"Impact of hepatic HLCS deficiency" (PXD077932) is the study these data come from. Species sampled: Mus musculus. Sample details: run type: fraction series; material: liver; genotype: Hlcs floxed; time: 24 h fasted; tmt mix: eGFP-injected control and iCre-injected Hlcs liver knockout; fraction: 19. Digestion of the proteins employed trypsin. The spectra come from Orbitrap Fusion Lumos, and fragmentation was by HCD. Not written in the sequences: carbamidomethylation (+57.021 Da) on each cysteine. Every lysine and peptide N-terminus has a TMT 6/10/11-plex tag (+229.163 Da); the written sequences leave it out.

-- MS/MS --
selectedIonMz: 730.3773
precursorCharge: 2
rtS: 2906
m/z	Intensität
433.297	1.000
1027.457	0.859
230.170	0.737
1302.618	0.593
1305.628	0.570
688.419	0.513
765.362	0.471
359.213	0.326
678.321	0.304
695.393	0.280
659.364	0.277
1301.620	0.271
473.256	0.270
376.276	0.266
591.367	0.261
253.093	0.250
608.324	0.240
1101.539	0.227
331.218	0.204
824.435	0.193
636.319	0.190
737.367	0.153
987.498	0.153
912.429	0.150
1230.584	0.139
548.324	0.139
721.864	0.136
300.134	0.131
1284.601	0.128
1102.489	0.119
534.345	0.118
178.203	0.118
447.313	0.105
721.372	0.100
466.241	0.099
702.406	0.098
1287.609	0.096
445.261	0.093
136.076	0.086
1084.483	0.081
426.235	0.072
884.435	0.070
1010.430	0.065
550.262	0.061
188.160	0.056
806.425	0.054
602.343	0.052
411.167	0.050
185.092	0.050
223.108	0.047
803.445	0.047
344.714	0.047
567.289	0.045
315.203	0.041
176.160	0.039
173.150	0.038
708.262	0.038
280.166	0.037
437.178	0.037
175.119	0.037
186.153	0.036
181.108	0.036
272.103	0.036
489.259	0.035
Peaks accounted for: y1 +K 376.28 | y2 +G 433.30 | y3 +N(deam) 548.32 | y4 +F 695.39 | y5 +E 824.44 | y6 +Y 987.50 | y7 +N 1101.54 | b1 +E 359.21 | b2 +N 473.26 | b3 +Y 636.32 | b4 +E 765.36 | b5 +F 912.43 | b6 +N(deam) 1027.46 | b7 +G 1084.48 | y5-18 806.43 | b6-17 1010.43 | a1 331.22 | a2 445.26 | a3 608.32 | a4 737.37 | a5 884.44 | precursor-18^2+ 721.37 | precursor-17^2+ 721.86 | immonium Y 136.08 | whole tag 230.17
Hits:
1) ENYEFN(deam)GK	99%
Mods: deamidation on N6 | Formula: C60[13C]8H100N12[15N]2O21 | Theoretical neutral mass: 1458.7397 Da | Mass error: +0.3 ppm | Intensity explained: 56% | Cleavages seen: 7 of 7 | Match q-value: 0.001 | Source protein: Long-chain fatty acid transport protein 2 (Slc27a2, O35488) | Protein positions: 533-540 | Precursor neutral mass: 1458.740 Da | Order not shown by the fragments: none